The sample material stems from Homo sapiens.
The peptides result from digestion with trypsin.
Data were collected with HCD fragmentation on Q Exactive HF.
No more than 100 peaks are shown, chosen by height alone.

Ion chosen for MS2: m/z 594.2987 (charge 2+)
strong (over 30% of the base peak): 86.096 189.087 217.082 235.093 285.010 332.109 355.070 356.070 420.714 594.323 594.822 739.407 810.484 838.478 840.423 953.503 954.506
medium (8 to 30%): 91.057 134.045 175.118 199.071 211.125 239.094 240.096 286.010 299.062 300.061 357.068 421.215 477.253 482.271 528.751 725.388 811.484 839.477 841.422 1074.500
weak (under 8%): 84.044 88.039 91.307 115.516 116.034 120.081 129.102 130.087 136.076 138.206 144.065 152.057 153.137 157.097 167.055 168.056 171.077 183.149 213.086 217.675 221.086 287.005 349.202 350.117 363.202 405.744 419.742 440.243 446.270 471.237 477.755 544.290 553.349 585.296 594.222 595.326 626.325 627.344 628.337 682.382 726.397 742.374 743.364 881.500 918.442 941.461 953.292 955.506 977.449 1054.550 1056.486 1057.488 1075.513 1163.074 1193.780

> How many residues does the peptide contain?
It has 11 residues.

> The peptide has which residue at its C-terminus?
Aspartate (D)

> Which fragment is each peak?
134.045 y1, 235.093 y2, 350.117 y3, 977.449 y9, 1074.500 y10, 482.271 b4, 682.382 b6, 739.407 b7, 838.478 b8, 419.742 b8²⁺, 953.503 b9, 477.253 b9²⁺, 1054.550 b10, 116.034 y1-H2O, 217.082 y2-H2O, 332.109 y3-H2O, 1056.486 y10-H2O, 528.751 y10-H2O²⁺, 183.149 a2, 810.484 a8, 585.296 prec-H2O²⁺, 129.102 int GV-CO, 157.097 int GV, 213.086 int PD, 626.325 int PDRVTG, 86.096 imm. L/I, 88.039 imm. D, 477.755 b9²⁺+i, 811.484 a8+i, 839.477 b8+i, 954.506 b9+i, 955.506 b9+2i, 1057.488 y10-H2O+i, 1075.513 y10+i

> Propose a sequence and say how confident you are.
LPDRVTGVDTD
ID confidence: 99%

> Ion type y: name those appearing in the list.
y1, y2, y3, y9 and y10.

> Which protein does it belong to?
Inter-alpha-trypsin inhibitor heavy chain H1 (ITIH1, P19827), residues 662 to 672.